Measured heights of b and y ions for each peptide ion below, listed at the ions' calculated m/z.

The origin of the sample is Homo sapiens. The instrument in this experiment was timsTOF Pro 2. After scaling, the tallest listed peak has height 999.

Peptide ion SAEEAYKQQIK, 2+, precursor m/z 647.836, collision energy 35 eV
516.314	853	y4
644.409	158	y5
651.262	366	b6
807.472	999	y6
878.509	341	y7

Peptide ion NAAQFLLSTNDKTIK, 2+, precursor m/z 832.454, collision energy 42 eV
257.124	804	b3
361.245	752	y3
385.183	742	b4
489.340	451	y4
532.251	725	b5
604.366	787	y5
645.336	442	b6
718.409	628	y6
758.420	310	b7
819.457	548	y7
845.452	212	b8
906.489	999	y8
1019.573	928	y9
1132.657	822	y10
1279.726	389	y11
1404.712	433	b13
1407.784	433	y12
1478.821	433	y13
1517.796	230	b14

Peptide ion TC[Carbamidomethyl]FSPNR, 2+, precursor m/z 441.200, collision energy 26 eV
262.086	53	b2
386.215	545	y3
473.247	999	y4
620.315	679	y5
780.346	167	y6

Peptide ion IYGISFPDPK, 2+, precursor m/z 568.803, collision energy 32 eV
244.166	738	y2
277.155	387	b2
334.176	558	b3
359.193	90	y3
456.245	999	y4
603.314	747	y5
690.346	252	y6
803.430	396	y7
860.451	405	y8
1023.515	297	y9

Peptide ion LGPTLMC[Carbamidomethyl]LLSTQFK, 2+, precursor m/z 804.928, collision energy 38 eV
171.113	999	b2
294.181	259	y2
369.213	799	b4
422.240	259	y3
482.297	306	b5
523.287	576	y4
610.320	999	y5
613.338	306	b6
723.404	635	y6
836.488	353	y7
886.453	564	b8
996.518	917	y8
999.537	118	b9
1127.559	705	y9
1240.643	247	y10
1341.691	118	y11
1495.765	141	y13

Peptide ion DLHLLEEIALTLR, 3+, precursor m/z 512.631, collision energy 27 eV
288.203	110	y2
366.177	488	b3
389.251	722	y3
479.261	244	b4
482.261	177	b8 2+
502.335	664	y4
573.372	999	y5
592.345	296	b5
686.456	626	y6
721.388	53	b6
815.499	96	y7
850.430	315	b7
963.515	139	b8
1034.552	53	b9
1170.709	115	y10

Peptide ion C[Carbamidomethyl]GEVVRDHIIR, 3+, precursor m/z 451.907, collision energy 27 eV
218.059	90	b2
288.203	437	y2
347.102	138	b3
401.287	161	y3
405.241	317	y6 2+
454.775	413	y7 2+
504.309	401	y8 2+
538.346	335	y4
568.830	999	y9 2+
597.341	843	y10 2+
653.373	365	y5
816.367	413	b7

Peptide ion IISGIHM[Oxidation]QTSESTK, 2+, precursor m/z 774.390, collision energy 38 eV
314.207	999	b3
335.193	603	y3
371.229	258	b4
464.235	198	y4
484.313	612	b5
621.372	241	b6
768.407	431	b7
927.409	112	y8
1064.468	439	y9
1177.552	86	y10
1213.588	474	b11
1300.620	284	b12
1321.605	181	y12

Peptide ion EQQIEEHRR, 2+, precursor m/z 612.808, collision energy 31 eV
386.167	459	b3
468.279	126	y3
597.322	425	y4
726.364	126	y5
839.448	999	y6
894.395	321	b7

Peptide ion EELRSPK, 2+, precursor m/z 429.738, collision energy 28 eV
244.166	262	y2
259.092	262	b2
331.198	856	y3
372.177	464	b3
487.299	963	y4
528.278	606	b4
600.383	999	y5
615.310	999	b5
712.362	333	b6
729.425	904	y6

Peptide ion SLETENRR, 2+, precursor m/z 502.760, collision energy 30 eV
331.220	363	y2
431.214	999	b4
445.263	745	y3
560.256	400	b5
574.306	200	y4
675.353	872	y5

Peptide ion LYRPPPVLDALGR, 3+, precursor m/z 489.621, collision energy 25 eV
265.658	760	b4 2+
314.184	358	b5 2+
345.224	456	y3
362.711	619	b6 2+
412.245	576	b7 2+
416.262	239	y4
433.256	250	b3
517.803	966	y10 2+
530.309	109	b4
531.289	999	y5
595.854	380	y11 2+
627.361	434	b5
644.373	825	y6
677.385	109	y12 2+
743.441	271	y7
823.482	304	b7
840.494	402	y8
936.567	130	b8
1034.599	597	y10

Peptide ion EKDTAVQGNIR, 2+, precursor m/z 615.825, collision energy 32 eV
258.145	181	b2
373.172	657	b3
459.267	644	y4
587.326	999	y5
686.394	282	y6
757.432	134	y7
858.479	416	y8
973.506	557	y9

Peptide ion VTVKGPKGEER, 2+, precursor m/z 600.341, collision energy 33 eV
304.162	999	y2
428.287	999	b4
485.308	767	b5
490.226	666	y4
618.321	174	y5
715.373	739	y6
772.395	391	y7